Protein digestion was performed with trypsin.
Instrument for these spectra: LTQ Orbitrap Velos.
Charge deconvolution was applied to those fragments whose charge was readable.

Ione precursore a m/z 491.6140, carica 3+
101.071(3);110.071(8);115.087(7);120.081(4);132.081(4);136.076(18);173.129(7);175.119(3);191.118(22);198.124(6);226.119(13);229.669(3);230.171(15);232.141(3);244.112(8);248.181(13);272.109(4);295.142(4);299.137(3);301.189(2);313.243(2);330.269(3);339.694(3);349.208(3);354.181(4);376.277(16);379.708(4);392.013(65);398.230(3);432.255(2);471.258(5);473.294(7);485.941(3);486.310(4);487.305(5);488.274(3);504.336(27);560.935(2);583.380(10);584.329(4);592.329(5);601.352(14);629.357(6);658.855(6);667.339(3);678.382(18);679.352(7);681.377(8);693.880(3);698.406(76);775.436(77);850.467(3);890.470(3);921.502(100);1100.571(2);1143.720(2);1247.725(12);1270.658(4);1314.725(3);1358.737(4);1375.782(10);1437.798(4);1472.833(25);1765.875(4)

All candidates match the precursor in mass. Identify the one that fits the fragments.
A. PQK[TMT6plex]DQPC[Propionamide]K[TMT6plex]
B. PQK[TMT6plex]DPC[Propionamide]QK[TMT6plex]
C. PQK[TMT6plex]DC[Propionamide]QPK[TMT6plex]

Final answer: B, PQK[TMT6plex]DPC[Propionamide]QK[TMT6plex]. Count the b and y ions that match: 8 for A, 12 for B and 8 for C.

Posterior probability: 0.99
Marked peaks: y1 = 376.277, y2 = 504.336, y3 = 678.382, y3^2 = 339.694, y4 = 775.436, y5 = 890.470, y6 = 1247.725, y7 = 1375.782, b2 = 226.119, b3 = 583.380, b4 = 698.406, b5^2 = 398.230, y2-NH3 = 487.305, y4-NH3^2 = 379.708, b4-NH3 = 681.377, a2 = 198.124, precursor-NH3^3 = 485.941, precursor = 1472.833, internal-PC[Propionamide]-CO = 244.112, internal-PC[Propionamide] = 272.109, internal-K[TMT6plex]D = 473.294, internal-QK[TMT6plex]D = 601.352, Q immonium = 101.071, cleaved tag = 230.171